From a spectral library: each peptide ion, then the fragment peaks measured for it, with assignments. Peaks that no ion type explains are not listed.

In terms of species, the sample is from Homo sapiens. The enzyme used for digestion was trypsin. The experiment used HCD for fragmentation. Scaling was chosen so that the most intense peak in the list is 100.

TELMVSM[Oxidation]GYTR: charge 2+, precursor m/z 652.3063
175.119	12	y1+
203.103	46	a2+
217.137	14	int. LM-CO
231.098	100	b2+
245.132	14	int. LM
326.172	5	b3-H2O+
344.181	51	b3+
475.225	5	b4+
496.251	13	y4+
643.288	14	y5+
666.323	31	y6-CH4SO+
730.319	65	y6+
765.391	34	y7-CH4SO+
829.385	53	y7+
896.433	29	y8-CH4SO+
960.427	44	y8+
1009.508	25	y9-CH4SO+
1073.518	31	y9+
ID confidence: firm, 99%

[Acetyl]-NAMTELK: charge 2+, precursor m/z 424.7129
129.066	10	a1+
129.103	20	y1-H2O+
130.087	17	y1-NH3+
147.113	46	y1+
157.061	86	b1+
175.092	13	int. AM-CO
203.084	9	int. AM
228.098	15	b2+
231.097	47	int. TE
260.197	78	y2+
362.140	14	int. MTE
371.229	12	y3-H2O+
490.288	100	y4+
621.330	52	y5+
692.366	57	y6+
ID confidence: firm, 99%

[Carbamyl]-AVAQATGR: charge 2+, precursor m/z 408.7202
101.071	8	imm(Q)
115.050	33	b1+
143.118	30	int. VA-CO
171.113	23	int. VA
175.119	11	y1+
186.124	15	a2+
200.103	14	int. AQ
214.119	69	b2+
232.140	8	y2+
257.640	7	y5-H2O++
266.646	5	y5++
285.156	18	b3+
293.651	6	y6-NH3++
302.164	6	y6++
333.188	18	y3+
404.225	56	y4+
514.274	5	y5-H2O+
515.253	9	y5-NH3+
532.284	56	y5+
586.294	5	y6-NH3+
603.321	100	y6+
702.389	16	y7+
ID confidence: firm, 99%

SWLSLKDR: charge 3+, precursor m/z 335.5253
159.093	26	imm(W)
173.130	35	int. LS-CO
175.121	53	y1+
201.127	13	int. LS
246.126	57	a2+
266.169	19	y4++
274.122	17	b2+
290.148	28	y2+
300.680	5	y5-H2O++
309.685	51	y5++
357.222	13	y6-H2O++
366.227	46	y6++
418.245	58	y3+
450.756	4	y7-NH3++
531.330	54	y4+
600.351	7	y5-H2O+
601.339	6	y5-NH3+
618.363	100	y5+
731.449	12	y6+
ID confidence: firm, 99%